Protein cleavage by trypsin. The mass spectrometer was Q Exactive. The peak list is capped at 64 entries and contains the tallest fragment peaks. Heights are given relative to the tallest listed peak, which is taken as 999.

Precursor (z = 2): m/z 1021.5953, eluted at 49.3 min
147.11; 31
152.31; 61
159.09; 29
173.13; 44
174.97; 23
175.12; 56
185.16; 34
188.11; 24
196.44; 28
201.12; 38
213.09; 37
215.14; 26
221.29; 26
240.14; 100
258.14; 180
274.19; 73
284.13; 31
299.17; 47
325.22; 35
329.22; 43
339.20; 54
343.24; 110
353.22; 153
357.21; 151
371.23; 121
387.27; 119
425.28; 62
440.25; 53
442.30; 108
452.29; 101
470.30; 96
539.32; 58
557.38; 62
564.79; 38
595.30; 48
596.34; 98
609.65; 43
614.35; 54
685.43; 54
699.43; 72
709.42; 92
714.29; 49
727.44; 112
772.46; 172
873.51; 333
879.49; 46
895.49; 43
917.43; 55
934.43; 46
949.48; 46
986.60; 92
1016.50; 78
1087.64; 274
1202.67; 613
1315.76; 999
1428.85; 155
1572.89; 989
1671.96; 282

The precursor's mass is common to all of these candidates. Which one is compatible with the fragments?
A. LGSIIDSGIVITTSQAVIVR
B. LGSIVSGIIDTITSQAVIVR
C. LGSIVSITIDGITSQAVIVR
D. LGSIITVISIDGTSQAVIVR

Choose B, LGSIVSGIIDTITSQAVIVR.

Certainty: 99%
Matched peaks: int SI-CO 173.13, y1 175.12, int SI 201.12, int TI 215.14, b3-H2O 240.14, b3 258.14, y2 274.19, int QAV 299.17, a4 343.24, b4-H2O 353.22, int GSIV 357.21, b4 371.23, y3 387.27, a5 442.30, b5-H2O 452.29, b5 470.30, b6-H2O 539.32, y5 557.38, b7-H2O 596.34, b7 614.35, y6 685.43, b8-H2O 709.42, b8 727.44, y7 772.46, y8 873.51, y9 986.60, y10 1087.64, y11 1202.67, y12 1315.76, y13 1428.85, y15 1572.89, y16 1671.96